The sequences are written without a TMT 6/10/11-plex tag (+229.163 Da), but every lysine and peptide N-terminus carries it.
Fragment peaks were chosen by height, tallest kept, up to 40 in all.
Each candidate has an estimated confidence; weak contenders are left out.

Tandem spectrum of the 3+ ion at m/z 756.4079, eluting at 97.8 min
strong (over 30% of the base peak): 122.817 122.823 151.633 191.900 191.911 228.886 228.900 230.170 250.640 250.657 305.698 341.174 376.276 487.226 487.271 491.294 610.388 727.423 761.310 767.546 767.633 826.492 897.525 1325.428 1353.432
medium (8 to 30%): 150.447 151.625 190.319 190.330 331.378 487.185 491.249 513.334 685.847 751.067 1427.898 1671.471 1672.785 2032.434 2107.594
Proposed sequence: PVDSVVAPEFSNDAPHK - 90%
Modified residues: only the fixed ones | Elemental formula: C96[13C]8H161N23[15N]2O31 | Precursor mass error: +0.9 ppm | Intensity explained: 25% | Backbone bonds with an ion: 6 of 16 | Observed mass: 2266.202 Da | Termini: one end was not made by the enzyme
Identified fragments: y1 +K 376.276, y2 +H 513.334, y3 +P 610.388, y3++ 305.698, y10++ 685.847, b5 727.423, b6 +V 826.492, b7 +A 897.525, intact tag 230.170

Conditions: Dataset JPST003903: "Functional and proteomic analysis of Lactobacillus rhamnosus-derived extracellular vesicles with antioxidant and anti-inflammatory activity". Material from Lacticaseibacillus rhamnosus was analysed. Sample conditions: strain: BS-Pro-8 (KCTC 15876BP); material: bacterial vesicles (extracellular vesicles and cell-derived vesicles, pooled); method: TMT 6-plex, nano-LC C18, Orbitrap Exploris 480; tmt channels: extracellular vesicles and cell-derived vesicles. Digestion: trypsin. Frag. method: HCD.